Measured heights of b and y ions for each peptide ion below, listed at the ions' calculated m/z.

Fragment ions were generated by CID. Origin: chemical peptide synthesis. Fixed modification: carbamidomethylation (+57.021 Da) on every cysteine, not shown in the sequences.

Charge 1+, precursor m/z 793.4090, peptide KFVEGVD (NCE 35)
276.171: 2 (b(2))
375.239: 10 (b(3))
419.177: 3 (y(4))
504.282: 25 (b(4))
518.246: 5 (y(5))
561.303: 10 (b(5))
660.372: 100 (b(6))
665.314: 6 (y(6))

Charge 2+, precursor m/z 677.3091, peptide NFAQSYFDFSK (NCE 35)
234.145: 29 (y(2))
262.119: 39 (b(2))
322.158: 2 (y(5)²⁺)
333.156: 31 (b(3))
381.213: 9 (y(3))
403.690: 2 (y(6)²⁺)
447.206: 2 (y(7)²⁺)
461.214: 16 (b(4))
496.240: 19 (y(4))
511.235: 5 (y(8)²⁺)
546.753: 11 (y(9)²⁺)
548.246: 13 (b(5))
620.288: 20 (y(10)²⁺)
643.309: 21 (y(5))
711.310: 8 (b(6))
806.372: 20 (y(6))
858.378: 9 (b(7))
893.404: 58 (y(7))
973.405: 9 (b(8))
1021.463: 49 (y(8))
1092.500: 100 (y(9))
1120.473: 7 (b(9))
1207.505: 10 (b(10))

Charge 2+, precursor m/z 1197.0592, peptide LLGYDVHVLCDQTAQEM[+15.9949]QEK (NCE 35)
551.249: 11 (y(4))
562.287: 11 (b(5))
661.356: 7 (b(6))
680.292: 11 (y(5))
798.414: 39 (b(7))
808.351: 14 (y(6))
866.885: 14 (y(14)²⁺)
879.388: 29 (y(7))
897.483: 93 (b(8))
916.419: 50 (y(15)²⁺)
973.933: 14 (y(16)²⁺)
980.435: 21 (y(8))
995.456: 4 (b(17)²⁺)
1010.567: 54 (b(9))
1055.464: 7 (y(17)²⁺)
1059.485: 7 (b(18)²⁺)
1083.975: 54 (y(18)²⁺)
1108.494: 39 (y(9))
1124.006: 11 (b(19)²⁺)
1140.517: 11 (y(19)²⁺)
1170.598: 25 (b(10))
1223.521: 18 (y(10))
1285.625: 61 (b(11))
1383.552: 43 (y(11))
1413.683: 18 (b(12))
1496.636: 100 (y(12))
1514.731: 14 (b(13))
1585.768: 18 (b(14))
1595.704: 32 (y(13))
1713.827: 14 (b(15))
1732.763: 29 (y(14))
1831.831: 7 (y(15))
1842.869: 14 (b(16))

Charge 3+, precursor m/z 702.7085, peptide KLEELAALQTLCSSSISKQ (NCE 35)
275.171: 2 (y(2))
362.203: 7 (y(3))
448.711: 1 (y(8)²⁺)
475.287: 2 (y(4))
549.314: 5 (b(10)²⁺)
555.777: 1 (y(10)²⁺)
562.320: 4 (y(5))
605.856: 3 (b(11)²⁺)
613.356: 3 (b(5))
619.806: 2 (y(11)²⁺)
649.352: 4 (y(6))
676.348: 3 (y(12)²⁺)
684.393: 11 (b(6))
685.871: 10 (b(12)²⁺)
729.387: 3 (b(13)²⁺)
736.384: 3 (y(7))
755.430: 4 (b(7))
772.903: 4 (b(14)²⁺)
803.927: 2 (y(15)²⁺)
816.419: 4 (b(15)²⁺)
868.514: 4 (b(8))
872.961: 14 (b(16)²⁺)
896.414: 8 (y(8))
916.477: 18 (b(17)²⁺)
932.970: 3 (y(17)²⁺)
980.525: 100 (b(18)²⁺)
989.512: 2 (y(18)²⁺)
996.572: 7 (b(9))
1009.498: 1 (y(9))
1097.620: 2 (b(10))
1110.546: 1 (y(10))
1210.704: 2 (b(11))

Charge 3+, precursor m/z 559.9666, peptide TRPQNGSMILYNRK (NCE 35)
242.137: 3 (b(4)²⁺)
258.156: 6 (b(2))
290.664: 7 (y(4)²⁺)
299.159: 3 (b(5)²⁺)
303.214: 4 (y(2))
327.670: 4 (b(6)²⁺)
347.206: 16 (y(5)²⁺)
355.209: 3 (b(3))
371.186: 19 (b(7)²⁺)
403.748: 20 (y(6)²⁺)
417.257: 23 (y(3))
436.706: 30 (b(8)²⁺)
469.268: 12 (y(7)²⁺)
483.267: 6 (b(4))
493.248: 45 (b(9)²⁺)
512.784: 9 (y(8)²⁺)
541.295: 52 (y(9)²⁺)
549.790: 51 (b(10)²⁺)
580.320: 93 (y(4))
597.310: 7 (b(5))
598.316: 3 (y(10)²⁺)
631.322: 6 (b(11)²⁺)
654.332: 7 (b(6))
688.343: 4 (b(12)²⁺)
693.404: 100 (y(5))
710.872: 25 (y(12)²⁺)
741.364: 28 (b(7))
766.394: 16 (b(13)²⁺)
788.922: 6 (y(13)²⁺)
806.488: 28 (y(6))
872.404: 59 (b(8))
937.529: 6 (y(7))
985.488: 26 (b(9))
1098.572: 4 (b(10))

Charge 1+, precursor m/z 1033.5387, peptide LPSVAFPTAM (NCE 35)
397.245: 2 (b(4))
419.196: 67 (y(4))
468.282: 8 (b(5))
566.264: 51 (y(5))
615.350: 100 (b(6))
637.301: 8 (y(6))
712.403: 7 (b(7))
736.370: 6 (y(7))
813.451: 16 (b(8))
823.402: 8 (y(8))
884.488: 92 (b(9))
920.455: 9 (y(9))

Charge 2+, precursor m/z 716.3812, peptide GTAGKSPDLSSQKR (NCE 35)
287.135: 5 (b(4))
303.214: 1 (y(2))
357.674: 3 (b(8)²⁺)
415.230: 13 (b(5))
431.272: 2 (y(3))
502.262: 25 (b(6))
509.270: 2 (y(9)²⁺)
518.305: 4 (y(4))
573.317: 4 (y(10)²⁺)
599.315: 3 (b(7))
601.828: 12 (y(11)²⁺)
605.337: 10 (y(5))
629.325: 4 (b(13)²⁺)
637.347: 16 (y(12)²⁺)
833.448: 8 (y(7))
914.458: 2 (b(10))
930.500: 100 (y(8))
1017.532: 82 (y(9))
1129.548: 1 (b(12))
1145.627: 2 (y(10))
1202.649: 3 (y(11))
1257.643: 7 (b(13))

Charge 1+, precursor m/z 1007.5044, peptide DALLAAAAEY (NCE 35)
413.239: 1 (b(4))
484.277: 3 (b(5))
524.235: 1 (y(5))
555.314: 7 (b(6))
595.272: 3 (y(6))
626.351: 21 (b(7))
697.388: 44 (b(8))
708.356: 2 (y(7))
821.440: 2 (y(8))
826.430: 100 (b(9))

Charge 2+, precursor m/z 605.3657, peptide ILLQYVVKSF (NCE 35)
227.175: 45 (b(2))
253.118: 52 (y(2))
340.259: 19 (b(3))
371.710: 2 (y(6)²⁺)
381.213: 84 (y(3))
435.740: 5 (y(7)²⁺)
468.318: 31 (b(4))
479.310: 13 (b(8)²⁺)
480.282: 43 (y(4))
492.282: 32 (y(8)²⁺)
522.826: 72 (b(9)²⁺)
548.824: 14 (y(9)²⁺)
579.350: 30 (y(5))
631.381: 16 (b(5))
730.450: 32 (b(6))
742.413: 52 (y(6))
829.518: 100 (b(7))
870.472: 27 (y(7))
957.613: 66 (b(8))
983.556: 49 (y(8))
1044.645: 56 (b(9))
1096.640: 3 (y(9))

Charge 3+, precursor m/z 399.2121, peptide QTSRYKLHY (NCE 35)
182.081: 28 (y(1))
319.140: 4 (y(2))
432.224: 6 (y(3))
439.248: 6 (b(7)²⁺)
440.245: 2 (y(6)²⁺)
483.761: 13 (y(7)²⁺)
507.778: 100 (b(8)²⁺)
534.285: 7 (y(8)²⁺)

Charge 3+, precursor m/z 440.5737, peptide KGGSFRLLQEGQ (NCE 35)
147.076: 8 (y(1))
186.124: 3 (b(2))
204.098: 9 (y(2))
243.145: 1 (b(3))
317.177: 7 (b(6)²⁺)
330.177: 2 (b(4))
333.140: 10 (y(3))
373.719: 6 (b(7)²⁺)
422.238: 25 (y(7)²⁺)
430.261: 41 (b(8)²⁺)
461.199: 8 (y(4))
477.246: 2 (b(5))
494.290: 60 (b(9)²⁺)
495.772: 1 (y(8)²⁺)
539.288: 7 (y(9)²⁺)
558.812: 70 (b(10)²⁺)
567.799: 2 (y(10)²⁺)
574.283: 13 (y(5))
587.322: 100 (b(11)²⁺)
596.309: 30 (y(11)²⁺)
687.367: 2 (y(6))

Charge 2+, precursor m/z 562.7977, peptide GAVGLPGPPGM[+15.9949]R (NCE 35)
228.134: 1 (b(3))
285.156: 3 (b(4))
364.181: 8 (y(7)²⁺)
398.240: 38 (b(5))
420.723: 2 (y(8)²⁺)
449.234: 2 (y(9)²⁺)
495.293: 2 (b(6))
498.768: 4 (y(10)²⁺)
534.287: 1 (y(11)²⁺)
552.314: 4 (b(7))
573.281: 4 (y(5))
630.303: 3 (y(6))
727.356: 100 (y(7))
840.440: 1 (y(8))
897.461: 4 (y(9))